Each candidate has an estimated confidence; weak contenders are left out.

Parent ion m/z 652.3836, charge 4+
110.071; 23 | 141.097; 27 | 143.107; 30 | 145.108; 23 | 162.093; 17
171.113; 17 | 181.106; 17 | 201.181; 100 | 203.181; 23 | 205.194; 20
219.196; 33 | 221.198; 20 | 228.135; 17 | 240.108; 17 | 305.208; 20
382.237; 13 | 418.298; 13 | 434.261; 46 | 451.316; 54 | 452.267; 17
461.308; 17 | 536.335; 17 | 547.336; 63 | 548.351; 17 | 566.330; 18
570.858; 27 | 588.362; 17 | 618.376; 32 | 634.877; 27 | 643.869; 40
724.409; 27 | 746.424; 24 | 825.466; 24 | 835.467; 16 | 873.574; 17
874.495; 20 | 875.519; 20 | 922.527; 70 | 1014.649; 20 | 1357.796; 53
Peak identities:
| m/z | ion |
|---|---|
| 451.316 | y1 |
| 724.409 | y4 |
| 825.466 | y5 |
| 922.527 | y6 |
| 461.308 | b1 |
| 1014.649 | b6 |
| 536.335 | b7++ |
| 643.869 | b9++ |
| 1357.796 | b10 |
| 570.858 | b8-H2O++ |
| 634.877 | b9-H2O++ |
Possible peptides:
1. [iTRAQ8plex]-RPLMVLGSQALLTPTSADK[iTRAQ8plex] (0.99)
PTMs: an iTRAQ 8-plex tag on the N-terminus and an iTRAQ 8-plex tag on K19 | Monoisotopic mass: 2605.5087 Da | Matched intensity: 34% | Backbone bonds with an ion: 9 of 18 | Organism: Homo sapiens | Precursor neutral mass: 2605.505 Da

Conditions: Material from Homo sapiens was analysed. The sample: strain: Calu-3; material: cells. Proteins were digested with trypsin. MS instrument: TripleTOF 5600.